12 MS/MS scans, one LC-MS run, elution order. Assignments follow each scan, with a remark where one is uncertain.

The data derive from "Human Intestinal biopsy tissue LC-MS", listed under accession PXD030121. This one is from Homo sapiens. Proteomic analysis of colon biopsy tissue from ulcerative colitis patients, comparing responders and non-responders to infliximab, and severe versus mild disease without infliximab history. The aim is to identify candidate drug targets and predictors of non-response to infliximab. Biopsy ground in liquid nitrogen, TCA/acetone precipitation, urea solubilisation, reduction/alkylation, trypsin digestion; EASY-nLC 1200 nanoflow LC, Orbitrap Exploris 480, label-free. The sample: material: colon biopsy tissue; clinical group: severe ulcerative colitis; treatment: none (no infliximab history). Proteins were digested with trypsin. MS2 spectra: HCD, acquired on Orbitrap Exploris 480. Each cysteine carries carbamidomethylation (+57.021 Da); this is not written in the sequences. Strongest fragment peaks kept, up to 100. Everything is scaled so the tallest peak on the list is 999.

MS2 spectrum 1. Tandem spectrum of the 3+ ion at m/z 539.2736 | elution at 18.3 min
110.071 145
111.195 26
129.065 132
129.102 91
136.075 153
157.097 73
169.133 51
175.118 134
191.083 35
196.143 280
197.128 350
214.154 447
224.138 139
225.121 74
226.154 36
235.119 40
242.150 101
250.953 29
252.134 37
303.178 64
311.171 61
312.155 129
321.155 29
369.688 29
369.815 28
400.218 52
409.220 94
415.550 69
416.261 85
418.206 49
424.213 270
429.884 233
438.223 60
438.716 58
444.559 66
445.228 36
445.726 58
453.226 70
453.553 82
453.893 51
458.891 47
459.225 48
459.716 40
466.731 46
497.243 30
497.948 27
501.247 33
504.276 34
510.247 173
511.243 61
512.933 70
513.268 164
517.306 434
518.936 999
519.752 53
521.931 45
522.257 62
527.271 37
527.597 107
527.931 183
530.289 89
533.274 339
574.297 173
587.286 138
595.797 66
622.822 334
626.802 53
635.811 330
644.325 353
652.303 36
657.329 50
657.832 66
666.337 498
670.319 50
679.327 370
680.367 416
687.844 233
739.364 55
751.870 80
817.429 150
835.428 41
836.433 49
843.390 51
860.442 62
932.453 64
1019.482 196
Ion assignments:
175.118  y1
303.178  y2
416.261  y3
517.306  y4
680.367  y5
817.429  y6
409.220  y6(2+)
932.453  y7
466.731  y7(2+)
1019.482  y8
510.247  y8(2+)
595.797  y9(2+)
644.325  y10(2+)
429.884  y10(3+)
687.844  y11(2+)
242.150  b2
657.329  b11(2+)
400.218  y6-18(2+)
501.247  y8-18(2+)
587.286  y9-17(2+)
635.811  y10-17(2+)
679.327  y11-17(2+)
224.138  b2-18
225.121  b2-17
311.171  b3-18
312.155  b3-17
459.716  b8-18(2+)
214.154  a2
533.274  p-18(3+)
110.071  Imm-H
136.075  Imm-Y
657.832  b11(2+)+i
Interpretation: QISPK[+43.0058]SDHYTIQR
ID confidence: very likely, 90%
Molecular formula: C69H110N22O23
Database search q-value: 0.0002

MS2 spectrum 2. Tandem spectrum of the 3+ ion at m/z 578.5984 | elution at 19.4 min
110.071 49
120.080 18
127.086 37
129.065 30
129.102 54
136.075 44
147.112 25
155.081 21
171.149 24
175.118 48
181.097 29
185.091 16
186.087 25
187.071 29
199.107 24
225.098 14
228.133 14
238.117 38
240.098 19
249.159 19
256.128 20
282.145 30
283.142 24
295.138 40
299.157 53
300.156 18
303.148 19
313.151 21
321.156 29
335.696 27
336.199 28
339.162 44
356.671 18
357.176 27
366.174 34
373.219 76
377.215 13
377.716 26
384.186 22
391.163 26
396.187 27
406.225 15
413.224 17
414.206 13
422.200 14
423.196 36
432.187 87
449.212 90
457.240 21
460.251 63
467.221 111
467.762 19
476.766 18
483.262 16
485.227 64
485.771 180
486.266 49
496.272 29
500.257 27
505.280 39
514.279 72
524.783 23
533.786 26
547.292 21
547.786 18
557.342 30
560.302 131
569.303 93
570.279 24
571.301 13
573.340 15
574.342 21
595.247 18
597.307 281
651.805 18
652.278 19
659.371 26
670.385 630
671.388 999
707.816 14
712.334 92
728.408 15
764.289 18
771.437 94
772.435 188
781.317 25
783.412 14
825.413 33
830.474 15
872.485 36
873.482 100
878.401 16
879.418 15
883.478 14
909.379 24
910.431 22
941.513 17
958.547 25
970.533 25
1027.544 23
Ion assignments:
175.118  y1
413.224  y3
500.257  y4
597.307  y5
299.157  y5(2+)
712.334  y6
356.671  y6(2+)
825.413  y7
570.279  y10(2+)
651.805  y11(2+)
303.148  b2
432.187  b3
595.247  b4
652.278  b5
781.317  b6
391.163  b6(2+)
909.379  b7
707.816  y12-17(2+)
764.289  b6-17
110.071  Imm-H
136.075  Imm-Y
Interpretation: [+43.0058]-MKEYGEQIDPSTHR
ID confidence: likely, 70%
Alternatives: MK[+43.0058]EYGEQIDPSTHR, long shot, 15%

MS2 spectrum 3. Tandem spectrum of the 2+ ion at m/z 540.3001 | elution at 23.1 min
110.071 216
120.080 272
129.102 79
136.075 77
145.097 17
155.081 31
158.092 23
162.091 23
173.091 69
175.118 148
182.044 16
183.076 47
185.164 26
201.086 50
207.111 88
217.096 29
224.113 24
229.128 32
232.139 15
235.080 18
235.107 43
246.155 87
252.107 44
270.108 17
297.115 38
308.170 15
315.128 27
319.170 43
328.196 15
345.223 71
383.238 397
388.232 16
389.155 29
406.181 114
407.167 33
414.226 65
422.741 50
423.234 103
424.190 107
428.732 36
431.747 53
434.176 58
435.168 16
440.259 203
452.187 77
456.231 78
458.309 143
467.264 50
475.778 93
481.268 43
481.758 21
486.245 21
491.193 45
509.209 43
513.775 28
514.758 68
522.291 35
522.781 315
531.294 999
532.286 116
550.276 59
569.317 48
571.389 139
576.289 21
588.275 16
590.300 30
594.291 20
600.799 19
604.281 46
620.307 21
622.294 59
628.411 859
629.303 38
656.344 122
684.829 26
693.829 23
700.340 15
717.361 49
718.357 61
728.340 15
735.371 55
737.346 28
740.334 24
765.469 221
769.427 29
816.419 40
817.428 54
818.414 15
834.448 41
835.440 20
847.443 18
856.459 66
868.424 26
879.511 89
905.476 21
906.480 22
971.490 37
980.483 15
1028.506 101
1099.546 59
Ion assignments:
175.118  y1
246.155  y2
345.223  y3
458.309  y4
571.389  y5
628.411  y6
765.469  y7
383.238  y7(2+)
879.511  y8
440.259  y8(2+)
475.778  y9(2+)
201.086  b2
315.128  b3
452.187  b4
509.209  b5
622.294  b6
735.371  b7
834.448  b8
905.476  b9
158.092  y1-17
229.128  y2-17
328.196  y3-17
431.747  y8-17(2+)
467.264  y9-17(2+)
183.076  b2-18
297.115  b3-18
434.176  b4-18
491.193  b5-18
604.281  b6-18
717.361  b7-18
173.091  a2
424.190  a4
531.294  p-18(2+)
224.113  int NH-28
252.107  int NH
308.170  int HGL
110.071  Imm-H
906.480  b9+i
Interpretation: EANHGLLVAR
ID confidence: near certain, 99%
Molecular formula: C46H78N16O14
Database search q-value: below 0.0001

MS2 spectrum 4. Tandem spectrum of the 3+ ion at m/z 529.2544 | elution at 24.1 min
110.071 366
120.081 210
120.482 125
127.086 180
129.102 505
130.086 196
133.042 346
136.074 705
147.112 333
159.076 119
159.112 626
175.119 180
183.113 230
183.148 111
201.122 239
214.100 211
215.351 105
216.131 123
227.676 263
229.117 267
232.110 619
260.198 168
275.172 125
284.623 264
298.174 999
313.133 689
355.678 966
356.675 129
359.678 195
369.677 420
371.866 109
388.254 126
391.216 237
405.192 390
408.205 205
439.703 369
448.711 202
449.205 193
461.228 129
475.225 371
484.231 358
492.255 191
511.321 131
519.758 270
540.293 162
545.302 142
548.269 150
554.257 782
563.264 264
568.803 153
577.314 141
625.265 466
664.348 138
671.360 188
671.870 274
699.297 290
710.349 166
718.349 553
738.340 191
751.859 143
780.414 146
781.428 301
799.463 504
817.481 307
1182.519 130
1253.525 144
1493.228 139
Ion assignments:
201.122  y2
298.174  y3
548.269  y5
408.205  b3
284.623  b4(2+)
625.265  b5
313.133  b5(2+)
738.340  b6
369.677  b6(2+)
405.192  b7(2+)
448.711  b8(2+)
484.231  b9(2+)
563.264  b11(2+)
183.113  y2-18
439.703  b8-18(2+)
475.225  b9-18(2+)
554.257  b11-18(2+)
710.349  a6
159.076  int AS
110.071  Imm-H
133.042  Imm-C(cam)
136.074  Imm-Y
Interpretation: RNHCGIASAASYPT[-18.0106]V
ID confidence: likely, 70%
Alternatives: RNHCGIAS[-18.0106]AASYPTV, long shot, 10%; RNHCGIASAAS[-18.0106]YPTV, long shot, 10%

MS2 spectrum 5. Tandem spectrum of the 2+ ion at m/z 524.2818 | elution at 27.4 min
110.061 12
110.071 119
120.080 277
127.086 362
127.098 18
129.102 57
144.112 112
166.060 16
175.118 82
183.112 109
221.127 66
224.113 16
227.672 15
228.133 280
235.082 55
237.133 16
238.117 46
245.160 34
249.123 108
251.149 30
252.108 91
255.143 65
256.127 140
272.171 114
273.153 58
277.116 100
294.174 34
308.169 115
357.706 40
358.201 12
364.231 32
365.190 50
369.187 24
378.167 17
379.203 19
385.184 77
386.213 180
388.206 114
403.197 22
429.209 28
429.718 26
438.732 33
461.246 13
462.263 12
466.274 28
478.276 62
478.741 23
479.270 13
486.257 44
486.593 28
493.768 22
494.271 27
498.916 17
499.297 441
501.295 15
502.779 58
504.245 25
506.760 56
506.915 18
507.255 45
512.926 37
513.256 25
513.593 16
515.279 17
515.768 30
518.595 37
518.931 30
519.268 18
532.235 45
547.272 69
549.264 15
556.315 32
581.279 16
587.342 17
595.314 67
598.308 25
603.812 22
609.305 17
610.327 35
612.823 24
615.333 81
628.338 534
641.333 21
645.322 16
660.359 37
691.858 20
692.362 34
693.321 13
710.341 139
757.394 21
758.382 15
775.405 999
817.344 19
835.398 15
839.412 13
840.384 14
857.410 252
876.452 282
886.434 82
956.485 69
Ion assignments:
175.118  y1
272.171  y2
386.213  y3
499.297  y4
628.338  y5
775.405  y6
388.206  y6(2+)
876.452  y7
438.732  y7(2+)
273.153  b2
549.264  b4
369.187  y3-17
610.327  y5-18
757.394  y6-18
379.203  y6-18(2+)
255.143  b2-18
256.127  b2-17
403.197  b3-17
532.235  b4-17
645.322  b5-17
758.382  b6-18
144.112  a1
245.160  a2
515.279  p-18(2+)
515.768  p-17(2+)
221.127  int TF-28
228.133  int IN
249.123  int TF
277.116  int FE
378.167  int TFE
504.245  int FEIN
120.080  Imm-F
Interpretation: K[+43.0058]TFEINPR
ID confidence: very likely, 85%
Molecular formula: C46H74N14O14

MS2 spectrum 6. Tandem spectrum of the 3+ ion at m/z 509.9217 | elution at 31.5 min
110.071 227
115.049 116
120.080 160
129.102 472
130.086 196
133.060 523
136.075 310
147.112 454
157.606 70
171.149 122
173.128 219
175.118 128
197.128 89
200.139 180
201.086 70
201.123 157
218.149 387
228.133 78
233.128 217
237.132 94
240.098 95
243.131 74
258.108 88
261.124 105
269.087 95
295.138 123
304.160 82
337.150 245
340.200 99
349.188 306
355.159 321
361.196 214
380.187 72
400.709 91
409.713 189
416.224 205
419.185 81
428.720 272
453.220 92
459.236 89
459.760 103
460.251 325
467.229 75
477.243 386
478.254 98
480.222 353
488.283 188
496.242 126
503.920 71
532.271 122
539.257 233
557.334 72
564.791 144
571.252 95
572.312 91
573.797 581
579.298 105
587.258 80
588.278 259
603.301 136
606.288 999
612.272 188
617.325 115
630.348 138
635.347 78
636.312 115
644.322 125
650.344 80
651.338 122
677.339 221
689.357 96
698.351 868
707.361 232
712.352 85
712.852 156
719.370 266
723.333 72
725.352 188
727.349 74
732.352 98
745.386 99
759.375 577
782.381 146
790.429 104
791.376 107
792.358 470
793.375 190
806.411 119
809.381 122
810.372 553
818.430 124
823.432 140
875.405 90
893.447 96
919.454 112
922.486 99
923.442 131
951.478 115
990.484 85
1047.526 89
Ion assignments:
147.112  y1
218.149  y2
349.188  y3
477.243  y4
606.288  y5
719.370  y6
806.411  y7
893.447  y8
990.484  y9
573.797  y10(2+)
630.348  y11(2+)
269.087  b3
809.381  b8
922.486  b9
129.102  y1-18
130.086  y1-17
200.139  y2-18
201.123  y2-17
459.236  y4-18
588.278  y5-18
295.138  y5-17(2+)
564.791  y10-18(2+)
650.344  y12-17(2+)
707.361  y13-17(2+)
261.124  b5-17(2+)
617.325  b6-18
791.376  b8-18
792.358  b8-17
453.220  b9-17(2+)
503.920  p-18(3+)
Interpretation: D[-18.0106]NGIRPSSLEQMAK
ID confidence: likely, 80%

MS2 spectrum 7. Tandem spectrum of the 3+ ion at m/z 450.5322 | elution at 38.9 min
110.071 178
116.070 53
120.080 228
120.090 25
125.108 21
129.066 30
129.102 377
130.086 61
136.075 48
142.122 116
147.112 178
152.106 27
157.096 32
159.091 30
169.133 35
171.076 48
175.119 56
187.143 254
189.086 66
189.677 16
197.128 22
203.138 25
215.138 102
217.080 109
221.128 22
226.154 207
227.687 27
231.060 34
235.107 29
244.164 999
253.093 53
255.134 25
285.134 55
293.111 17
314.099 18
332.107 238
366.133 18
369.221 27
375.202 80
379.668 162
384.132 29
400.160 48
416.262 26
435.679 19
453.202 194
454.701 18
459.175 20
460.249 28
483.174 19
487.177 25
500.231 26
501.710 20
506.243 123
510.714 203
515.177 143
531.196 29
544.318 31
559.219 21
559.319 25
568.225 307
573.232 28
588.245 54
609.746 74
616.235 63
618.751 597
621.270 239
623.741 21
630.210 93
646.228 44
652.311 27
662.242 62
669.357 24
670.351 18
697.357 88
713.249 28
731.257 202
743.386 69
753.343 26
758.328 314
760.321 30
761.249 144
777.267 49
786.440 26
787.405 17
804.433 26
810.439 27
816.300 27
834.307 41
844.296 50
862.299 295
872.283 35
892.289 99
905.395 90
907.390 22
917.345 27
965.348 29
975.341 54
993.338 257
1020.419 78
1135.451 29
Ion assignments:
147.112  y1
244.164  y2
375.202  y3
506.243  y4
621.270  y5
758.328  y6
379.668  y6(2+)
905.395  y7
453.202  y7(2+)
1020.419  y8
510.714  y8(2+)
1135.451  y9
568.225  y9(2+)
618.751  y10(2+)
215.138  b2
129.102  y1-18
130.086  y1-17
226.154  y2-18
501.710  y8-18(2+)
559.219  y9-18(2+)
609.746  y10-18(2+)
197.128  b2-18
187.143  a2
189.086  int TD-28
217.080  int TD
231.060  int DD
253.093  int HD
285.134  int FH
314.099  int TDD-18
332.107  int TDD
384.132  int HDM
400.160  int DFH
531.196  int FHDM
110.071  Imm-H
120.080  Imm-F
Interpretation: ITDDFHDMMPK
ID confidence: near certain, 99%
Molecular formula: C58H88N14O19S2
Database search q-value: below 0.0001

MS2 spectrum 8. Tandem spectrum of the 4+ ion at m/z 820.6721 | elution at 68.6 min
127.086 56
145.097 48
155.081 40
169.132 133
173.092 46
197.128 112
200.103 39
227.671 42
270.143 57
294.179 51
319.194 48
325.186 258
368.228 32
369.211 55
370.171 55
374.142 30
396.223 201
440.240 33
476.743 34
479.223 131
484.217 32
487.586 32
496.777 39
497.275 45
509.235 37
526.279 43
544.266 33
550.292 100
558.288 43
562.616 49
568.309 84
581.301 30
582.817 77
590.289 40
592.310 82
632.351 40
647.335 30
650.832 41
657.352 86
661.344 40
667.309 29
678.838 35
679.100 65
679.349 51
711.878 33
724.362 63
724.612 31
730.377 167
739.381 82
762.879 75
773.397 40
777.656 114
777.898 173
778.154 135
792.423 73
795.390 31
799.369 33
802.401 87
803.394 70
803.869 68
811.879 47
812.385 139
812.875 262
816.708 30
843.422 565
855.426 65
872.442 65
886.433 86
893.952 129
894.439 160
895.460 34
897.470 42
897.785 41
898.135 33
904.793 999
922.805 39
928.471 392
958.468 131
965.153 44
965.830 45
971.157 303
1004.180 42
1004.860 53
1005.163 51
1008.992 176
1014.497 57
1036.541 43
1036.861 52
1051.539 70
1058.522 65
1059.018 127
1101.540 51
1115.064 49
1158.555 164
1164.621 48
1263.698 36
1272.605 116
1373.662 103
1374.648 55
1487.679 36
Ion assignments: no assignments
Interpretation: unknown

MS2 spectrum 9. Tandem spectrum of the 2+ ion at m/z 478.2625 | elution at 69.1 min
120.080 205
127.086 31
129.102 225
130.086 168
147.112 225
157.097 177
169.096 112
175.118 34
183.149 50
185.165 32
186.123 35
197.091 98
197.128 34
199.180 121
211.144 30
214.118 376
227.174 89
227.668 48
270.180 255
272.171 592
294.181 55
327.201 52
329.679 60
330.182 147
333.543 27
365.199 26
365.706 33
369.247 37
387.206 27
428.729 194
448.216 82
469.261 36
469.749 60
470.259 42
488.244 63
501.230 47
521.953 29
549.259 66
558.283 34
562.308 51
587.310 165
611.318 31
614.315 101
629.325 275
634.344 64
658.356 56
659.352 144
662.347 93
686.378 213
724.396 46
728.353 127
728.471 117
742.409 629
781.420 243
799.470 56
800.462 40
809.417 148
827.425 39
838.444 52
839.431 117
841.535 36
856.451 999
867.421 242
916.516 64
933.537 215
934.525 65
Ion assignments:
147.112  y1
294.181  y2
558.283  y4
629.325  y5
742.409  y6
856.451  y7
428.729  y7(2+)
214.118  b2
327.201  b3
549.259  b5
662.347  b6
809.417  b7
129.102  y1-18
130.086  y1-17
611.318  y5-18
724.396  y6-18
838.444  y7-18
839.431  y7-17
197.091  b2-17
186.123  a2
781.420  a7
469.261  p-18(2+)
469.749  p-17(2+)
120.080  Imm-F
Interpretation: VNLAELFK, carrying a sodium ion in place of a proton (+21.982 Da) at an undetermined site
ID confidence: very likely, 90%

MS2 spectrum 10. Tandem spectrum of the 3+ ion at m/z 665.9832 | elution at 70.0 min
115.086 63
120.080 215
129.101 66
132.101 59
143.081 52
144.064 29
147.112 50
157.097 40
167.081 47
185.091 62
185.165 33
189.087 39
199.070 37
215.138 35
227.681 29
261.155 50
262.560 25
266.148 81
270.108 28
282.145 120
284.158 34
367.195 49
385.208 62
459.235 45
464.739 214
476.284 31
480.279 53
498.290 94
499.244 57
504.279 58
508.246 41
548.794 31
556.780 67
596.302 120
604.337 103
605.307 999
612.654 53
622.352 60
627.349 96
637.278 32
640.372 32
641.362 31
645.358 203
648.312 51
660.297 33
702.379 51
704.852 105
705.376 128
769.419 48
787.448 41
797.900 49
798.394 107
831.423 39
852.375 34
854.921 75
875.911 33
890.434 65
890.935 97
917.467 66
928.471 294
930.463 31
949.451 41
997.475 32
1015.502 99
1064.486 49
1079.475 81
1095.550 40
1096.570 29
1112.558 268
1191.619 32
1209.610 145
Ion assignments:
476.284  y4
604.337  y6
705.376  y7
917.467  y9
459.235  y9(2+)
648.312  y12(2+)
704.852  y13(2+)
797.900  y14(2+)
854.921  y15(2+)
890.434  y16(2+)
1079.475  b9
199.070  b2-18
270.108  b3-18
189.087  a2
660.297  p-17(3+)
890.935  y16(2+)+i
Interpretation: DTANWLEINPDTGAISTR and a sodium ion in place of a proton (+21.982 Da), position not fixed by the fragments
ID confidence: very likely, 90%

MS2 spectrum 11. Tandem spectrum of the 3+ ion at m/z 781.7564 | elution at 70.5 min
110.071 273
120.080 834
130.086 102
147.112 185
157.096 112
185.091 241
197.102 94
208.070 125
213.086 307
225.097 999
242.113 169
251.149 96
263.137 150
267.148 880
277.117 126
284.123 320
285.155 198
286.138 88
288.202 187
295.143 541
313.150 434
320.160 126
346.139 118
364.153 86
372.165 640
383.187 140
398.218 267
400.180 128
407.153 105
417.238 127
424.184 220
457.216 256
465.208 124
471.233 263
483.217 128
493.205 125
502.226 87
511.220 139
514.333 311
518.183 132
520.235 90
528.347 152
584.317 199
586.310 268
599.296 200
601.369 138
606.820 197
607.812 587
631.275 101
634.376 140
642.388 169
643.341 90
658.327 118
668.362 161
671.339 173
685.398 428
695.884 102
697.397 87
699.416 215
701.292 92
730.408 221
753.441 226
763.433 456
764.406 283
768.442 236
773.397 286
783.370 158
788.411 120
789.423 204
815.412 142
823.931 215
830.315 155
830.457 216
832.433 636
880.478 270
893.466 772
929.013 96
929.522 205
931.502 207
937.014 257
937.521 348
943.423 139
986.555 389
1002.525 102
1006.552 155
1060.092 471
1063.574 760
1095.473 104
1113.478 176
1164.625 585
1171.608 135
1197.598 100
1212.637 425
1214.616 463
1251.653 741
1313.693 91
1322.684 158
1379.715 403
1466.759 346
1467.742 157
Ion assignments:
263.137  y2
320.160  y3
457.216  y4
788.411  y14(2+)
823.931  y15(2+)
880.478  y16(2+)
937.014  y17(2+)
986.555  y18(2+)
1060.092  y19(2+)
225.097  b2
372.165  b3
471.233  b4
584.317  b5
697.397  b6
768.442  b7
1164.625  b11
815.412  y15-17(2+)
197.102  a2
284.123  int GEP
110.071  Imm-H
120.080  Imm-F
937.521  y17(2+)+i
Interpretation: SHFVLIAGEPLREPVIQHGPF
ID confidence: near certain, 99%
Molecular formula: C110H167N29O28
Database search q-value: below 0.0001

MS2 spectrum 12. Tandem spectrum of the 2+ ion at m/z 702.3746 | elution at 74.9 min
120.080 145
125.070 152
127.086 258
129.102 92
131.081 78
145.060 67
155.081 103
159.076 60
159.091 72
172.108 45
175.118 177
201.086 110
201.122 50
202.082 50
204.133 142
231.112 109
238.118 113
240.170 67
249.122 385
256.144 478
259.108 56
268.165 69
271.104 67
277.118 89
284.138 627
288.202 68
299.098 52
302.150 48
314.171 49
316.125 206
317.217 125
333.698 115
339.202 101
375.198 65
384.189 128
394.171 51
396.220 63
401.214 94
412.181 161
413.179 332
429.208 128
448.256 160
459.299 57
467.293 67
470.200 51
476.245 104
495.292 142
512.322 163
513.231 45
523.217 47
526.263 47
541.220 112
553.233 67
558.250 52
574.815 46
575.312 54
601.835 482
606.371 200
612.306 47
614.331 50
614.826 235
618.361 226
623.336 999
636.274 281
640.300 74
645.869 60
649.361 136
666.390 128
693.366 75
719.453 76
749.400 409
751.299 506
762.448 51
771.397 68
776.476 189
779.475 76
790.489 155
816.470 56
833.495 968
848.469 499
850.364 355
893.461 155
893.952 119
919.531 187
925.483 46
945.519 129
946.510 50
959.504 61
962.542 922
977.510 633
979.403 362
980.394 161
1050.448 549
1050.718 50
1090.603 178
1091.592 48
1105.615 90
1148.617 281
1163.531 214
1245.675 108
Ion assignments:
175.118  y1
288.202  y2
459.299  y3
606.371  y4
719.453  y5
776.476  y6
833.495  y7
962.542  y8
1148.617  y9
574.815  y9(2+)
1245.675  y10
623.336  y10(2+)
159.076  b2
816.470  y7-17
945.519  y8-17
614.331  y10-18(2+)
614.826  y10-17(2+)
238.118  b3-18
553.233  b5-18
131.081  a2
693.366  p-18(2+)
413.179  int PWE
470.200  int PWEG
120.080  Imm-F
159.091  Imm-W
575.312  y9(2+)+i
Interpretation: GTPWEGGLFK[+43.0058]LR
ID confidence: very likely, 90%
Molecular formula: C65H98N18O17
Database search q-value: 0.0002